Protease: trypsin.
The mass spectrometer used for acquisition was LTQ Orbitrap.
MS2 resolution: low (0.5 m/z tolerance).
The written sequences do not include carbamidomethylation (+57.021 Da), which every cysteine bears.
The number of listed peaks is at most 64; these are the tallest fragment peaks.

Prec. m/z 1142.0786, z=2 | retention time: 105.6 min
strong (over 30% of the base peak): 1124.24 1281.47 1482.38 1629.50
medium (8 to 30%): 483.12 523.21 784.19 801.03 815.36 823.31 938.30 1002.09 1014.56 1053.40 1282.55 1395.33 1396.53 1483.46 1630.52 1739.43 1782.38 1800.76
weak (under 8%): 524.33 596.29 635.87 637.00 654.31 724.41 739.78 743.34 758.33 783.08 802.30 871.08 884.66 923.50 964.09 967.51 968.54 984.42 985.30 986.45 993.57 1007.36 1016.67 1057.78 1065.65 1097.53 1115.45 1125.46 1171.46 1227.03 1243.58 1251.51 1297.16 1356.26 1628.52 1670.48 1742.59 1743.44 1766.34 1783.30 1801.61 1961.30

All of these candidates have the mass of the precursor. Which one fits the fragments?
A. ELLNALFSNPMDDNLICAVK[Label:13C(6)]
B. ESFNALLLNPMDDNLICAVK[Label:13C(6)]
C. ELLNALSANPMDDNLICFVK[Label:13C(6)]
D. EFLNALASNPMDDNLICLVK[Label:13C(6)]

Pick A, ELLNALFSNPMDDNLICAVK[Label:13C(6)].

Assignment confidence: 0.99
Assigned peaks: {"y(4)": 483.12, "b(5)-H2O": 523.21, "y(5)": 596.29, "b(6)-NH3": 637.00, "b(6)": 654.31, "b(7)-H2O": 783.08, "b(7)-NH3": 784.19, "b(7)": 801.03, "y(14)++": 815.36, "y(7)": 823.31, "b(8)-NH3": 871.08, "y(8)": 938.30, "b(9)-H2O": 984.42, "b(9)": 1002.09, "y(9)": 1053.40, "y(11)": 1281.47, "y(11) M+1": 1282.55, "y(12)": 1395.33, "y(13)": 1482.38, "y(13) M+1": 1483.46, "y(14)": 1629.50, "y(14) M+1": 1630.52, "b(15)-NH3": 1670.48, "y(15)": 1742.59, "y(15) M+1": 1743.44, "b(16)": 1800.76, "b(16) M+1": 1801.61}